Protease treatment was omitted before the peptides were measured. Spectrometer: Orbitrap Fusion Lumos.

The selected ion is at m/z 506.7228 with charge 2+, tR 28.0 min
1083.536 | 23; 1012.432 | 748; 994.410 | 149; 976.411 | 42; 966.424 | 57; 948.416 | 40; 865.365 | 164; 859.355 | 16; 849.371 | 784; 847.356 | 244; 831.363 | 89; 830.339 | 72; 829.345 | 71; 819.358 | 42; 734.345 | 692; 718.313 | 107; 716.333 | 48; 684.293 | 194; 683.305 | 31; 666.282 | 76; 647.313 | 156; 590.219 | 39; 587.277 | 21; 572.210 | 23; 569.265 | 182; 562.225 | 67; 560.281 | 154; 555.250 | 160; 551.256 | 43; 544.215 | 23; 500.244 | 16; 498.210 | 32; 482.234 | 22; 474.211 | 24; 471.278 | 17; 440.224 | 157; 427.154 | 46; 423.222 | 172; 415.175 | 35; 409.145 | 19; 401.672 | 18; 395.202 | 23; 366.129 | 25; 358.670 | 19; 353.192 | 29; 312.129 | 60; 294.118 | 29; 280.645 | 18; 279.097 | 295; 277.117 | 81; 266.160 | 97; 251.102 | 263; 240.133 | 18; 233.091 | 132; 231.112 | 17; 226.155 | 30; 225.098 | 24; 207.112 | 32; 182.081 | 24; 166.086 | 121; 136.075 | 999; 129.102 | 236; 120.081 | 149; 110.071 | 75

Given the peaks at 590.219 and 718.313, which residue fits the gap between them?
The interval measures 128.094 and matches lysine (K), residue mass 128.095.

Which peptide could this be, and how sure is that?
YDSSHKEF
Reliability: 0.99

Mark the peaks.
136.075 (Y immonium), 849.371 (y7), 1012.432 (prec), 734.345 (y6), 279.097 (b2), 251.102 (a2), 847.356 (b7), 423.222 (y3), 440.224 (internal SSHK), 647.313 (y5), 560.281 (y4), 120.081 (F immonium), 166.086 (y1), 718.313 (b6), 266.160 (internal HK), 831.363 (y7-H2O), 277.117 (y2-H2O), 110.071 (H immonium), 829.345 (b7-H2O), 562.225 (a5), 312.129 (internal SSH), 716.333 (y6-H2O), 427.154 (internal DSSH), 819.358 (a7), 590.219 (b5), 415.175 (b7-H2O^2), 498.210 (prec-NH3^2), 294.118 (internal SSH-H2O), 353.192 (internal SHK), 366.129 (b3), 225.098 (internal SH), 572.210 (b5-H2O), 395.202 (internal HKE), 482.234 (internal SHKE), 358.670 (y6-H2O^2), 280.645 (y4^2)

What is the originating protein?
NFX1-type zinc finger-containing protein 1 (ZNFX1, Q9P2E3, Homo sapiens), residues 1309 to 1316.

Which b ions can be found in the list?
b2, b3, b5, b6 and b7.